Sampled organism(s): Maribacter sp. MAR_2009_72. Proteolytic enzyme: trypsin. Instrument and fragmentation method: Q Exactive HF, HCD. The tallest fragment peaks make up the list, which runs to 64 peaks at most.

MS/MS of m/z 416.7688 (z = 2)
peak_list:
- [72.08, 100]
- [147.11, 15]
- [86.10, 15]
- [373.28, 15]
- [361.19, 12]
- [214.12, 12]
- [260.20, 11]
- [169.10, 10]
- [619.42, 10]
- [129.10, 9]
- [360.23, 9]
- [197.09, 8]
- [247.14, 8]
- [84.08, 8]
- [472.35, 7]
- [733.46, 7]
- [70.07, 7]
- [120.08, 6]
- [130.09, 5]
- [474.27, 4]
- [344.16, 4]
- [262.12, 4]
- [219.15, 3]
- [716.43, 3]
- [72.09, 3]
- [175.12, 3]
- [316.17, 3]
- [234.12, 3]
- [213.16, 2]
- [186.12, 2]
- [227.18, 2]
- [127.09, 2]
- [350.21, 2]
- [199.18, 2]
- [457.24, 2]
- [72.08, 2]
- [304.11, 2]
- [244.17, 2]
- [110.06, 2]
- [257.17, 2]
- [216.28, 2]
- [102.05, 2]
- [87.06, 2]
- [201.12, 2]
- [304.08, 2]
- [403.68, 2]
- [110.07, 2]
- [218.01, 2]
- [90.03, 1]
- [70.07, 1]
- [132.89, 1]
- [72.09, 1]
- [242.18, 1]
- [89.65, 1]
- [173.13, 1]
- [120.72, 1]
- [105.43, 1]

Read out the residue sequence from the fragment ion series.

Precursor at m/z 416.7688 and 2+, hence neutral mass 831.523 Da.

The y ions, taken from the C-terminus, build up from water plus a proton (19.018):
y1 147.11: +128.09 = K
y2 260.20: +113.09 = L/I
y3 373.28: +113.08 = L/I
y4 472.35: +99.07 = V
y5 619.42: +147.07 = F
y6 733.46: +114.04 = N
The gap from the last y ion to the whole peptide (MH+) is 99.07, which corresponds to V

b ions, from the N-terminus, starting at a proton (1.007):
b2 214.12: +213.11 = a gap that could be G + R, or N + V
b3 361.19: +147.07 = F

The peptide comes out as VNFVLLK, calculated mass 831.522 Da. The masses do not tell L from I, so that choice is not read from the ladders.

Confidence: 99%
Assigned peaks:
imm V	72.08
imm K-NH3	84.08
imm L/I	86.10
imm N	87.06
imm F	120.08
y1-H2O+	129.10
y1-NH3+	130.09
y1+	147.11
a2+	186.12
b2-NH3+	197.09
int(LL-CO)	199.18
int(VL)	213.16
b2+	214.12
int(FV-CO)	219.15
int(LL)	227.18
int(NF-CO)	234.12
y2-H2O+	242.18
int(FV)	247.14
y2+	260.20
int(NF)	262.12
b3-NH3+	344.16
int(FVL)	360.23
b3+	361.19
y3+	373.28
y4+	472.35
int(NFVL)	474.27
y5+	619.42
y6-NH3+	716.43
y6+	733.46